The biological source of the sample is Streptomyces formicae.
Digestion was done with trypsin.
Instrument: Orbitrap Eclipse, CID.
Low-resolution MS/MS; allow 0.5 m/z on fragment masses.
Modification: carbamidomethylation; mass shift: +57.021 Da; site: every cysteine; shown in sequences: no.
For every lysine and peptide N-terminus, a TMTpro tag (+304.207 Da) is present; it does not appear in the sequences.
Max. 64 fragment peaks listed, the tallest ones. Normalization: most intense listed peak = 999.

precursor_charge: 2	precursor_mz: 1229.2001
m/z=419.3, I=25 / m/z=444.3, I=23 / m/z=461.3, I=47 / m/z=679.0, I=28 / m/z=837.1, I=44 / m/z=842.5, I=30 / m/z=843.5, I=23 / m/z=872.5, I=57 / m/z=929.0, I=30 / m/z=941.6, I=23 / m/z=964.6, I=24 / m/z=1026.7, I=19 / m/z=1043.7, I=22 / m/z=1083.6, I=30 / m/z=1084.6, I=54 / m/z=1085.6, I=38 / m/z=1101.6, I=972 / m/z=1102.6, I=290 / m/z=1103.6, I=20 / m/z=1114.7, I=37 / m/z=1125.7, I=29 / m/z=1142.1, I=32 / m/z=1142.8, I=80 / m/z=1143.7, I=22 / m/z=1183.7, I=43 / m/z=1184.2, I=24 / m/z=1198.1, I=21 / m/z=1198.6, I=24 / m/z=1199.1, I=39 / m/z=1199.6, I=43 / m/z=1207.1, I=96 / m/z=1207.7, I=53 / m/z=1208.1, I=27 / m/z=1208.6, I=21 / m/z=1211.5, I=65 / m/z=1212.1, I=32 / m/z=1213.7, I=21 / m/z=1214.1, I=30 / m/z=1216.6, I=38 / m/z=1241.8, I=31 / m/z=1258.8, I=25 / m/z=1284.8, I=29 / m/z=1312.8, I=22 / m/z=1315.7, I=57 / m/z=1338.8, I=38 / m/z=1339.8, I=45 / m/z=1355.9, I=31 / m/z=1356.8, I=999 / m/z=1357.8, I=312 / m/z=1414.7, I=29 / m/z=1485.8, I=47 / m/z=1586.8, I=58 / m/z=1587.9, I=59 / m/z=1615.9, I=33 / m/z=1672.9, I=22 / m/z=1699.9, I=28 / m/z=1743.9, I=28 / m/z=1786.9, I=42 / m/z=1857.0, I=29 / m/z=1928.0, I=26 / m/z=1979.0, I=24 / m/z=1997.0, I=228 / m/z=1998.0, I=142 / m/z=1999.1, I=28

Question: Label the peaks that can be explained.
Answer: 842.5 is y9, 941.6 is y10, 1101.6 is y11, 1216.6 is y12, 1315.7 is y13, 1414.7 is y14, 1485.8 is y15, 1586.8 is y16, 1699.9 is y17, 1786.9 is y18, 1997.0 is y20, 461.3 is b1, 1043.7 is b7, 1142.8 is b8, 1241.8 is b9, 1356.8 is b10, 1615.9 is b12, 1672.9 is b13, 1743.9 is b14, 1857.0 is b15, 1928.0 is b16, 1083.6 is y11-H2O, 1084.6 is y11-NH3, 1198.6 is y12-H2O, 1199.6 is y12-NH3, 1979.0 is y20-H2O, 1026.7 is b7-NH3, 1125.7 is b8-NH3, 1338.8 is b10-H2O, 1339.8 is b10-NH3, 1114.7 is a8, 1213.7 is a9, 1085.6 is y11-NH3 M+1, 1102.6 is y11 M+1, 1143.7 is b8 M+1, 1357.8 is b10 M+1, 1587.9 is y16 M+1, 1998.0 is y20 M+1

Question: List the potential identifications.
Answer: RPISITAVVDCVGALAAGNLR
Estimated confidence: very strong, 99%

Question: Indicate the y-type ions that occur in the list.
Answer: y9, y10, y11, y12, y13, y14, y15, y16, y17, y18 and y20.

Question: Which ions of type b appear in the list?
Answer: b1, b7, b8, b9, b10, b12, b13, b14, b15 and b16.